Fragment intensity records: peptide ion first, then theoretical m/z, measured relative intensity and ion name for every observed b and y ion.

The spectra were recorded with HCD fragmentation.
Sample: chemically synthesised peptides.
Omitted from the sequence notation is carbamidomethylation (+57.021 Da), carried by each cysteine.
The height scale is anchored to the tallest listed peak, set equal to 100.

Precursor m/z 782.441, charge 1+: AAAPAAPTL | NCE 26
(214.119, 3) b3+|(311.171, 16) b4+|(330.202, 55) y3+|(382.208, 34) b5+|(401.239, 16) y4+|(453.246, 100) b6+|(550.298, 4) b7+|(569.329, 71) y6+|(640.366, 17) y7+

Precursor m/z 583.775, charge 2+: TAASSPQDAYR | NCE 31
(173.092, 100) b2+|(175.119, 26) y1+|(244.129, 44) b3+|(331.161, 11) b4+|(375.182, 47) y6++|(409.219, 14) y3+|(418.698, 18) y7++|(749.358, 95) y6+|(836.390, 45) y7+|(923.422, 65) y8+
(994.459, 72) y9+

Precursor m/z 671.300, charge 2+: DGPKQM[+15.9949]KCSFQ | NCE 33
(147.076, 83) y1+|(173.056, 2) b2+|(270.108, 5) b3+|(294.145, 43) y2+|(381.177, 6) y3+|(398.203, 9) b4+|(401.200, 2) b7++|(472.702, 3) y7++|(481.215, 8) b8++|(524.731, 11) b9++
(526.262, 18) b5+|(536.749, 6) y8++|(541.208, 9) y4+|(585.276, 32) y9++|(598.265, 22) b10++|(613.786, 100) y10++|(669.302, 15) y5+|(673.297, 15) b6+|(801.392, 9) b7+|(816.338, 9) y6+
(944.396, 8) y7+|(961.423, 3) b8+|(1048.455, 5) b9+|(1072.491, 3) y8+|(1195.523, 4) b10+

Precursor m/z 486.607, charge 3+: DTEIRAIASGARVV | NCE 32
(118.086, 2) y1+|(217.082, 15) b2+|(217.155, 3) y2+|(251.161, 1) y5++|(294.677, 6) y6++|(308.158, 3) b5++|(343.677, 6) b6++|(346.124, 2) b3+|(373.256, 2) y3+|(444.293, 8) y4+
(500.307, 12) y10++|(501.314, 36) y5+|(556.849, 52) y11++|(588.346, 52) y6+|(615.310, 8) b5+|(621.370, 100) y12++|(659.383, 46) y7+|(671.894, 5) y13++|(686.347, 24) b6+|(772.468, 3) y8+
(799.431, 11) b7+|(843.505, 3) y9+|(870.468, 6) b8+

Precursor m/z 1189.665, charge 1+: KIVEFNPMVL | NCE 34
(231.170, 6) y2+|(242.186, 6) b2+|(341.255, 24) b3+|(459.264, 59) y4+|(470.297, 31) b4+|(573.307, 12) y5+|(617.366, 92) b5+|(731.409, 100) b6+|(828.461, 19) b7+|(959.502, 36) b8+
(1058.570, 46) b9+

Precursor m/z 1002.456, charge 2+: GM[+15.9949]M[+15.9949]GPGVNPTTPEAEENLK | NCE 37
(147.113, 14) y1+|(205.064, 43) b2+|(260.197, 14) y2+|(352.100, 12) b3+|(374.240, 29) y3+|(409.121, 11) b4+|(503.282, 28) y4+|(506.174, 1) b5+|(563.195, 4) b6+|(632.325, 24) y5+
(662.264, 10) b7+|(703.362, 31) y6+|(776.307, 5) b8+|(832.405, 5) y7+|(929.457, 100) y8+|(1030.505, 19) y9+|(1131.553, 7) y10+|(1228.606, 52) y11+|(1342.649, 16) y12+|(1441.717, 2) y13+
(1595.791, 2) y15+

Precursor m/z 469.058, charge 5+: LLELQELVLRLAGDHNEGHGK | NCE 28
(147.113, 6) y1+|(204.134, 15) y2+|(227.175, 42) b2+|(341.193, 1) y3+|(356.218, 49) b3+|(389.683, 21) y7++|(398.215, 5) y4+|(430.881, 5) y12+++|(447.197, 1) y8++|(468.576, 53) y13+++
(469.302, 64) b4+|(475.707, 4) y9++|(501.599, 100) y14+++|(511.226, 3) y10++|(527.257, 6) y5+|(539.294, 67) y15+++|(567.768, 4) y11++|(582.308, 47) y16+++|(597.361, 6) b5+|(624.994, 5) y17+++
(641.300, 15) y6+|(645.819, 1) y12++|(662.689, 5) y18+++|(702.361, 11) y13++|(726.403, 11) b6+|(751.895, 10) y14++|(808.437, 4) y15++|(839.487, 2) b7+|(872.958, 5) y16++|(950.407, 2) y9+

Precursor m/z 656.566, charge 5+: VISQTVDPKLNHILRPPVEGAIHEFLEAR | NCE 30
(175.119, 17) y1+|(213.160, 36) b2+|(246.156, 28) y2+|(375.199, 6) y3+|(451.230, 28) y7++|(488.283, 8) y4+|(507.772, 3) y8++|(529.298, 3) b5+|(543.291, 4) y9++|(571.801, 7) y10++
(612.004, 4) y16+++|(635.351, 100) y5+|(649.699, 3) y17+++|(695.385, 10) y18+++|(733.399, 9) y19+++|(734.383, 3) y13++|(764.394, 36) y6+|(771.094, 14) y20+++|(782.910, 12) y14++|(793.457, 4) b22+++
(813.792, 7) y21+++|(846.143, 62) y22+++|(860.960, 5) y15++|(884.485, 15) y23+++|(901.453, 19) y7+|(917.502, 16) y16++|(917.508, 16) y24+++|(951.191, 16) y25+++|(974.044, 8) y17++|(1014.537, 5) y8+
(1042.574, 8) y18++|(1099.595, 8) y19++|(1142.595, 4) y10+|(1156.137, 5) y20++

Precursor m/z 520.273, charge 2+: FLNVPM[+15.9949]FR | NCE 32
(175.119, 11) y1+|(261.160, 41) b2+|(283.641, 4) y4++|(322.187, 3) y2+|(375.203, 44) b3+|(474.271, 3) b4+|(566.276, 100) y4+|(665.344, 20) y5+|(779.387, 96) y6+|(892.471, 8) y7+

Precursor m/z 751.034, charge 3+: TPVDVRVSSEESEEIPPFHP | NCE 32
(116.071, 6) y1+|(199.108, 9) b2+|(253.130, 11) y2+|(297.655, 21) y5++|(298.176, 4) b3+|(400.198, 2) y3+|(413.203, 4) b4+|(497.251, 24) y4+|(535.777, 5) b10++|(594.303, 100) y5+
(600.299, 11) b11++|(643.815, 12) b12++|(699.315, 10) y12++|(707.388, 8) y6+|(708.336, 13) b13++|(772.857, 15) b14++|(836.430, 4) y7+|(854.473, 4) b8+|(919.950, 8) y16++|(965.473, 3) y8+
(977.463, 5) y17++|(1026.997, 7) y18++|(1052.505, 7) y9+|(1070.548, 16) b10+|(1199.590, 8) b11+|(1286.622, 7) b12+|(1415.665, 4) b13+|(1544.708, 9) b14+|(1657.792, 3) b15+

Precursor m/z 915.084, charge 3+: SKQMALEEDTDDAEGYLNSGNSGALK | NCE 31
(147.113, 14) y1+|(216.134, 12) b2+|(260.197, 10) y2+|(331.234, 4) y3+|(344.193, 10) b3+|(388.255, 11) y4+|(475.233, 5) b4+|(475.287, 11) y5+|(546.270, 14) b5+|(567.261, 3) b10++
(589.330, 6) y6+|(646.352, 31) y7+|(659.354, 21) b6+|(682.288, 3) b12++|(733.384, 49) y8+|(788.397, 13) b7+|(810.838, 7) b15++|(847.427, 100) y9+|(917.440, 7) b8+|(960.511, 67) y10+
(1032.467, 8) b9+|(1123.574, 14) y11+|(1180.596, 42) y12+|(1248.541, 6) b11+|(1309.638, 9) y13+|(1363.568, 7) b12+|(1434.605, 7) b13+|(1620.669, 8) b15+

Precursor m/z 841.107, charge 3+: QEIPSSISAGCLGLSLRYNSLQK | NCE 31
(147.113, 10) y1+|(258.108, 16) b2+|(275.171, 10) y2+|(371.193, 35) b3+|(468.245, 4) b4+|(475.287, 3) y4+|(696.404, 7) y12++|(752.394, 5) y6+|(804.930, 14) y14++|(840.448, 13) y15++
(883.965, 62) y16++|(885.464, 6) b17++|(940.507, 17) y17++|(984.023, 11) y18++|(1027.539, 20) y19++|(1067.533, 10) b20++|(1076.065, 100) y20++|(1278.716, 10) y11+|(1608.853, 6) y14+

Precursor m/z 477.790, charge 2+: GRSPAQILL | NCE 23
(132.102, 8) y1+|(214.130, 1) b2+|(235.130, 1) b5++|(245.186, 32) y2+|(299.159, 15) b6++|(301.162, 1) b3+|(355.701, 74) b7++|(358.270, 2) y3+|(412.243, 48) b8++|(469.252, 2) b5+
(597.310, 36) b6+|(654.419, 1) y6+|(710.394, 100) b7+|(741.451, 1) y7+|(823.478, 16) b8+